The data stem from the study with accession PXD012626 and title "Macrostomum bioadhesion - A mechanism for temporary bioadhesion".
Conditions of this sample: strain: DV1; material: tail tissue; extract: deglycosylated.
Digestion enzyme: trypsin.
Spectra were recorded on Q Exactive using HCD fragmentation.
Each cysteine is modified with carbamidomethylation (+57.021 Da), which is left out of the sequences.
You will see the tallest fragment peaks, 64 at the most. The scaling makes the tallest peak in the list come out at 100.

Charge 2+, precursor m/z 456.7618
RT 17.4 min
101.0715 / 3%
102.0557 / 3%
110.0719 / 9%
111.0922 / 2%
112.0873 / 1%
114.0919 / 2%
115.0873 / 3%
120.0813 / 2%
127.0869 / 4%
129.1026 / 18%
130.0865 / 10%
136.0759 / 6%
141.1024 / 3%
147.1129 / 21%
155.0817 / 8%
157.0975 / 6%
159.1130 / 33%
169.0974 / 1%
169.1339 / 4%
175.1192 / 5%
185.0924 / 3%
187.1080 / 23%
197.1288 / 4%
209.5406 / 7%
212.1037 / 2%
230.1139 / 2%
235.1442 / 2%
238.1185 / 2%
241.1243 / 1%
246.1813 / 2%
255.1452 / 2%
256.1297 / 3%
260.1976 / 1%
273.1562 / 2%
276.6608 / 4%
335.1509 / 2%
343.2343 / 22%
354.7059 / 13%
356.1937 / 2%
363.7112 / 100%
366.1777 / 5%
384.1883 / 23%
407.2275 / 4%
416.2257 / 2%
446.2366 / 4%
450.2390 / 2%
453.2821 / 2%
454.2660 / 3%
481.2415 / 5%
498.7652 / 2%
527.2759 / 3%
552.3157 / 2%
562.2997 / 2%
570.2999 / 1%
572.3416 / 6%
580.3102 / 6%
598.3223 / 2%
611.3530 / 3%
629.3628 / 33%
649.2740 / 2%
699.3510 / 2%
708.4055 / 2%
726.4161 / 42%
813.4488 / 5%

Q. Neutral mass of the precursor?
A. 911.509 Da, i.e. (m/z − 1.00728) × 2.

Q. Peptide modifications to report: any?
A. No.

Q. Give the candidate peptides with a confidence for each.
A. VSPGTQPVK, 99%

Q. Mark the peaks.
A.
y1	147.1129
y2	246.1813
y3	343.2343
y5	572.3416
y6	629.3628
y7	726.4161
y7++	363.7112
y8	813.4488
y8++	407.2275
b2	187.1080
y1-H2O	129.1026
y1-NH3	130.0865
y4-H2O	453.2821
y4-NH3	454.2660
y6-H2O	611.3530
y7-H2O	708.4055
y7-H2O++	354.7059
b2-H2O	169.0974
a2	159.1130
int PG-CO	127.0869
int PG	155.0817
int SP-CO	157.0975
int PV-CO	169.1339
int SP	185.0924
int PV	197.1288
int TQ-H2O	212.1037
int TQ	230.1139
int PGT-H2O	238.1185
int PGT	256.1297
int PGTQ	384.1883
int PGTQP	481.2415
int PGTQPV	580.3102
immonium Q	101.0715

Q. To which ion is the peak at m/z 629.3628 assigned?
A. For m/z 629.3628, the assignment is y6: the last 6 residues (GTQPVK), charge 1+.